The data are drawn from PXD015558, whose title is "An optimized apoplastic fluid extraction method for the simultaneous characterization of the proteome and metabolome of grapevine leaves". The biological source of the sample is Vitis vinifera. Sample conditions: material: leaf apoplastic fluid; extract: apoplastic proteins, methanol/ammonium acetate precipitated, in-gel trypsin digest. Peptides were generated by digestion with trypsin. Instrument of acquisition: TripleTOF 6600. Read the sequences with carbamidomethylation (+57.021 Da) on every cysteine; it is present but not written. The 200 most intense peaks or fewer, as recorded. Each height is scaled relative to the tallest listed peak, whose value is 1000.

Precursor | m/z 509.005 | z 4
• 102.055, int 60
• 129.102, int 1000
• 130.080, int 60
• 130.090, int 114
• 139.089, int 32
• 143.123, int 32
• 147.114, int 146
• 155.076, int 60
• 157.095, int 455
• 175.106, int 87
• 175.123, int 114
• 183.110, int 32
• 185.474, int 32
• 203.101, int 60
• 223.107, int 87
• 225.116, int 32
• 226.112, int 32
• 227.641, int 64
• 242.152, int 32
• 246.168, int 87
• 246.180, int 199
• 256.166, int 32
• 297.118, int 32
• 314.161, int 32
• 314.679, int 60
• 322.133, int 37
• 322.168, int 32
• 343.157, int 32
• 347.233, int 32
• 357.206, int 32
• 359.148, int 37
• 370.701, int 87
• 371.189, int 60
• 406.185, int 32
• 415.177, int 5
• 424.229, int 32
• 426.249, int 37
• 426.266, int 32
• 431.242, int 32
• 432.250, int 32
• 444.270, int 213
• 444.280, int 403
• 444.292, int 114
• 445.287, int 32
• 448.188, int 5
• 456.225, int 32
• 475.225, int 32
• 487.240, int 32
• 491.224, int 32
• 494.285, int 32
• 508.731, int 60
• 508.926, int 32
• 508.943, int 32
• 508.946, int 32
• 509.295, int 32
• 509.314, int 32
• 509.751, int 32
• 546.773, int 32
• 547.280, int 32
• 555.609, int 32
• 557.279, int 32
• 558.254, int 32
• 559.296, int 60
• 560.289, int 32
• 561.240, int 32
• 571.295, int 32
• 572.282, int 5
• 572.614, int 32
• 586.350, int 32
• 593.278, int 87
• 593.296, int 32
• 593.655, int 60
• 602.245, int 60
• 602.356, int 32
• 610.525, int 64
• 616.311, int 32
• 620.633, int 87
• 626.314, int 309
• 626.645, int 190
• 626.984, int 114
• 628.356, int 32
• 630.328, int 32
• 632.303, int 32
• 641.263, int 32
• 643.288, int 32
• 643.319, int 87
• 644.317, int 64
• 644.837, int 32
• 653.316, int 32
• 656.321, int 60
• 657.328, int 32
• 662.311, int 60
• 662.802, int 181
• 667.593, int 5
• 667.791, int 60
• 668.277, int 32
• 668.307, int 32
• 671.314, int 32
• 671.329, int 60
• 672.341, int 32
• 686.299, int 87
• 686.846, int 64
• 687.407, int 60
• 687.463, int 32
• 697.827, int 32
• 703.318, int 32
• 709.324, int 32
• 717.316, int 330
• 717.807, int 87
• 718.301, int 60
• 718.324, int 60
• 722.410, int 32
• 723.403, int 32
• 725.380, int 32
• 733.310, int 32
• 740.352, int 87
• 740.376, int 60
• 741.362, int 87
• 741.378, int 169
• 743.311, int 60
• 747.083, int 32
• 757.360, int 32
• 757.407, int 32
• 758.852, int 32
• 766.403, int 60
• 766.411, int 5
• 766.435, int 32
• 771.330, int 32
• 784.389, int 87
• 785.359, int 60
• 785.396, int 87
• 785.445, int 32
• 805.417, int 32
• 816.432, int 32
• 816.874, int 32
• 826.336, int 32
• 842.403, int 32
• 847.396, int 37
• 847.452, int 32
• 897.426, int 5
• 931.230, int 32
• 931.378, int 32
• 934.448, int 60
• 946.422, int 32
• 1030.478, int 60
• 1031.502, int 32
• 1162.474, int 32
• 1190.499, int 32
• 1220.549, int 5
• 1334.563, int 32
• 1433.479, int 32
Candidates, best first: {"GVVDGREVEGTSCKDPTVK": "secure, 99%"}
Modifications: only the fixed ones
Bonds covered: 12 of 18
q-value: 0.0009
Organism: Vitis vinifera
Residues whose order the peaks leave open: G1-V2, G5-E9, G10-T11
Interpreted peaks:
102.055,Imm-E
129.102,a2
130.090,y1-NH3
139.089,b2-H2O
147.114,y1
157.095,b2
246.180,y2
256.166,b3
347.233,y3
371.189,b4
415.177,internal-EVEG
424.229,y7^2+
426.266,y4-H2O
444.280,y4
445.287,y4 isotope
491.224,b10-NH3^2+
546.773,y10^2+
547.280,y10^2+ isotope
559.296,y5
593.278,y16^3+
626.314,y17^3+
626.645,y17^3+ isotope
626.984,y17^3+ 2nd isotope
687.407,y6
847.452,y7
934.448,y8